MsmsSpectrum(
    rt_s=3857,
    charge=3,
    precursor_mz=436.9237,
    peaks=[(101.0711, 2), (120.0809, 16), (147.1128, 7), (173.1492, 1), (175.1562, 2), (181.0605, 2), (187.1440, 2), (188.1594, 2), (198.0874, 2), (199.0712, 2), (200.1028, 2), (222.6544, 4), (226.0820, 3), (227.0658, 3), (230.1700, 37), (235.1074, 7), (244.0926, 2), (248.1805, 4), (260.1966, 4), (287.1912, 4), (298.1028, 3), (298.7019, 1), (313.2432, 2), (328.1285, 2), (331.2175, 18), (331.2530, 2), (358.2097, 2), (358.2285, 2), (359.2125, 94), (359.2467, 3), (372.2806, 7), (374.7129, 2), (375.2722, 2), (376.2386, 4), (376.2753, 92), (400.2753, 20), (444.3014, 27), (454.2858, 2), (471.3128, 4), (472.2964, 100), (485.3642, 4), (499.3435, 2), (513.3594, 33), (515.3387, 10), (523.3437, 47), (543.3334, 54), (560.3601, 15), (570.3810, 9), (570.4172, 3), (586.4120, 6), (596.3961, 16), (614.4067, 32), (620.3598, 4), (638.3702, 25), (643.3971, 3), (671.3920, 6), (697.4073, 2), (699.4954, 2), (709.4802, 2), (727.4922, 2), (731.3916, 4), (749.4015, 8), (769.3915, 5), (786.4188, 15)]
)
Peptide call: [TMT6plex]-EIAQDFK[TMT6plex] [99%]
PTMs: a TMT 6/10/11-plex tag on the N-terminus and a TMT 6/10/11-plex tag on K7
Chemical formula: C54[13C]8H99N11[15N]2O17
Monoisotopic mass: 1307.7491 Da
Bond coverage: 6 of 6
Neutral mass: 1307.749 Da
Residues the ladder does not order: none
Labelled peaks:
ion	m/z
y1 +K[TMT6plex]	376.2753
y2 +F	523.3437
y3 +D	638.3702
b1 +[TMT6plex]-E	359.2125
b2 +I	472.2964
b3 +A	543.3334
b4 +Q	671.3920
b5 +D	786.4188
y1-NH3	359.2467
y3-H2O	620.3598
y4-NH3	749.4015
y4-H2O++	374.7129
b2-H2O	454.2858
b5-NH3	769.3915
a1	331.2175
a2	444.3014
a3	515.3387
a4	643.3971
internal-AQ	200.1028
internal-QD	244.0926
imm(Q)	101.0711
imm(F)	120.0809
whole tag	230.1700

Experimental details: Sample organism: Mus musculus. Experimental condition: material: jejunal tissue. The protein sample was treated with trypsin for digestion. Measured on Orbitrap Fusion Lumos (HCD).